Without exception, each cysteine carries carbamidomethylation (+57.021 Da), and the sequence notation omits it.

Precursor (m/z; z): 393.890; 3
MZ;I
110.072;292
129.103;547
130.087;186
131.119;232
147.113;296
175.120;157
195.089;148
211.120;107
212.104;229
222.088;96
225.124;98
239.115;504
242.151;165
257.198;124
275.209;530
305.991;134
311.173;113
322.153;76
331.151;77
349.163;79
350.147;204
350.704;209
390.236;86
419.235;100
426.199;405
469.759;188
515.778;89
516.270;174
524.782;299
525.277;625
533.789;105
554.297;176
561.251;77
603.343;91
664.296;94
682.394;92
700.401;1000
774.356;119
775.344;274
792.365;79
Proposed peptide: LQTHPNVDKK
Conf.: secure
Competing matches: none
Modified residues: none
Chemical formula: C51H86N16O16
Calculated monoisotopic mass: 1178.6408 Da
Backbone bonds with an ion: 8 of 9
Species: Homo sapiens
Order not shown by the fragments: N6-V7
Annotation: 700.401 is y6; 525.277 is y9-NH3++; 129.103 is y1-H2O; 275.209 is y2; 239.115 is internal-TH; 426.199 is internal-PNVD; 524.782 is y9-H2O++; 147.113 is y1; 110.072 is H immonium; 212.104 is internal-PN; 350.704 is y6++; 469.759 is y8++; 130.087 is y1-NH3; 554.297 is internal-PNVDK; 242.151 is b2; 257.198 is y2-H2O; 311.173 is internal-PNV; 211.120 is internal-TH-CO; 533.789 is y9++; 419.235 is y7++; 225.124 is b2-NH3; 682.394 is y6-H2O; 603.343 is y5; 390.236 is y3; 349.163 is internal-HPN

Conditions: The sample was obtained from Homo sapiens. Note that fragmentation was by HCD.